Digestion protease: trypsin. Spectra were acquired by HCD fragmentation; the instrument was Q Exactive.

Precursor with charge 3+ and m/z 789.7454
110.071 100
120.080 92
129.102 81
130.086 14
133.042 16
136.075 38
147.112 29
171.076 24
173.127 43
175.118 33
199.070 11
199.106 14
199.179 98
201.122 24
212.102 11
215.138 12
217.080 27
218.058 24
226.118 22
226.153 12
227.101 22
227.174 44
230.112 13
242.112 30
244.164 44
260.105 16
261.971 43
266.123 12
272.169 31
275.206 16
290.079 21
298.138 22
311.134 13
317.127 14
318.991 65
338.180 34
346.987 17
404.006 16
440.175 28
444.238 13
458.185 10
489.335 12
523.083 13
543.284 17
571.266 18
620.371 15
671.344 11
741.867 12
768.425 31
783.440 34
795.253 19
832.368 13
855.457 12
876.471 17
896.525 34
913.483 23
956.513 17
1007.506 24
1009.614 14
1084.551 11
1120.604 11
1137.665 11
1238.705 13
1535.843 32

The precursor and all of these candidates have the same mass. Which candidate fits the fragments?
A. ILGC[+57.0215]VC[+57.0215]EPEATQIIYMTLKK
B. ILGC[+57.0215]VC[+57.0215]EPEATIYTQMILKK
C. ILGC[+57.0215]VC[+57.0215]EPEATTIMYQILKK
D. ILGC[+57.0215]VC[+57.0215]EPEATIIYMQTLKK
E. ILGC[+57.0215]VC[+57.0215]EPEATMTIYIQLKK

Answer: A, ILGC[+57.0215]VC[+57.0215]EPEATQIIYMTLKK. Count the b and y ions that match: 13 for A, 8 for B, 8 for C, 9 for D and 8 for E.

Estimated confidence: near certain
Fragment matches: 129.10 y1-H2O, 130.09 y1-NH3, 133.04 imm. C(cam), 136.08 imm. Y, 147.11 y1, 199.18 a2, 227.17 b2, 275.21 y2, 298.14 int(PEA), 317.13 int(GC[+57.0215]V), 489.34 y4, 620.37 y5, 768.43 y13++, 783.44 y6, 832.37 b7, 896.53 y7, 1009.61 y8, 1137.67 y9, 1238.71 y10, 1535.84 y13